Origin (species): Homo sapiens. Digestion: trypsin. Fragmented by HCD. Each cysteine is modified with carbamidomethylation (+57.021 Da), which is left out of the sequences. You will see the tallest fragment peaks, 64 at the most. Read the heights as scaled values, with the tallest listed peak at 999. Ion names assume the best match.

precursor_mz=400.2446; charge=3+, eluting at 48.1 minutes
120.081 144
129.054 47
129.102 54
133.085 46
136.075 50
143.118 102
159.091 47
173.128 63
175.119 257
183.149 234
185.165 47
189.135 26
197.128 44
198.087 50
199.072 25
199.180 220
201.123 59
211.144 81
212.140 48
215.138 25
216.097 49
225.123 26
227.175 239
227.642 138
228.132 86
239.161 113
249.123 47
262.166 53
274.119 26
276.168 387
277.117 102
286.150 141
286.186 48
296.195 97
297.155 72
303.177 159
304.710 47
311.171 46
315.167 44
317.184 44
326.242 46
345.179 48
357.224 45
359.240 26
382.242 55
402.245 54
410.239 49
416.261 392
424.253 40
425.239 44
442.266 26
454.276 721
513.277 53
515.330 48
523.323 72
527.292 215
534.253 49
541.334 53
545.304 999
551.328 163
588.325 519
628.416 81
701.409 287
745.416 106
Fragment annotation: 175.119 y1; 199.180 a2; 227.175 b2; 286.150 y2-NH3; 297.155 int. VQS-H2O; 303.177 y2; 315.167 int. VQS; 326.242 b3; 416.261 y3; 523.323 b5-H2O; 527.292 y4-H2O; 541.334 b5; 545.304 y4; 745.416 y6
First choice: LLVQSIELQR
Est. probability: 0.99
Modified residues: none | Monoisotopic mass: 1197.7081 Da | Precursor mass error: +3.2 ppm | Share of listed intensity explained: 39% | Cleavages seen: 8 of 9 | Taxon: Homo sapiens | Measured neutral mass: 1197.712 Da